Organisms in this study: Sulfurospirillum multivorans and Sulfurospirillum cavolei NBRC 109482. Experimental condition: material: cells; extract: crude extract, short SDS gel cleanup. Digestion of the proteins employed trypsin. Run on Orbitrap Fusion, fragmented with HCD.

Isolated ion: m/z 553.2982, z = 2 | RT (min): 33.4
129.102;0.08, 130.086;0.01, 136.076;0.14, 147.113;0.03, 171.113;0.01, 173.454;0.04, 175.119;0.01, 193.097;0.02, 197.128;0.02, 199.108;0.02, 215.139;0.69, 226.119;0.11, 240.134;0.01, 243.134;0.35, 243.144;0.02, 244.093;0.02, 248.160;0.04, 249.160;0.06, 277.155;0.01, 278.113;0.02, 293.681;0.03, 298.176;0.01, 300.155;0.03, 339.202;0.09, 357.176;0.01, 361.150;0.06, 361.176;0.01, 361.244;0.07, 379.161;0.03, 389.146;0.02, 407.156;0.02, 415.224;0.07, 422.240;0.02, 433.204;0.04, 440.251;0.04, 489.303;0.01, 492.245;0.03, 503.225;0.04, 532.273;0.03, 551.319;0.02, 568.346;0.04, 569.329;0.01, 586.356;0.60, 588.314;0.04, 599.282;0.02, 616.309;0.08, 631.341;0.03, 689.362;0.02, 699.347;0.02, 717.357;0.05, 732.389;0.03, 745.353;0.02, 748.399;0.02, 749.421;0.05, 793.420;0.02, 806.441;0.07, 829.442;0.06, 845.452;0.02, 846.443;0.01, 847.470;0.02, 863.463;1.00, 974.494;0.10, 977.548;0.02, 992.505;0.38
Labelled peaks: y8 = 863.463, a2 = 215.139, y5 = 586.356, y9 = 992.505, b2 = 243.134, immonium Y = 136.076, internal-PQ = 226.119, y9-H2O = 974.494, internal-PQL = 339.202, y1-H2O = 129.102, y3 = 361.244, y7 = 806.441, y6 = 749.421, a7 = 717.357, internal-PQLT = 440.251, y2 = 248.160, y5-H2O = 568.346, y1 = 147.113, y6-NH3 = 732.389, y5++ = 293.681, b3 = 300.155, internal-EGGY = 407.156, y8-H2O = 845.452, b7 = 745.353, internal-GGY = 278.113, b6-H2O = 599.282, internal-EGG = 244.093, y4 = 489.303, y1-NH3 = 130.086, b4 = 357.176, y5-NH3 = 569.329, y8-NH3 = 846.443
Putative peptide: IEGGYPQLTK (99%)
Modifications: none
Mass error: +0.3 ppm
Explained intensity: 82%
Protein: Formate dehydrogenase, catalytic subunit alpha FdhA (fdhA3, A0AA86AQU3)
Location: 694-703
Neutral mass: 1104.582 Da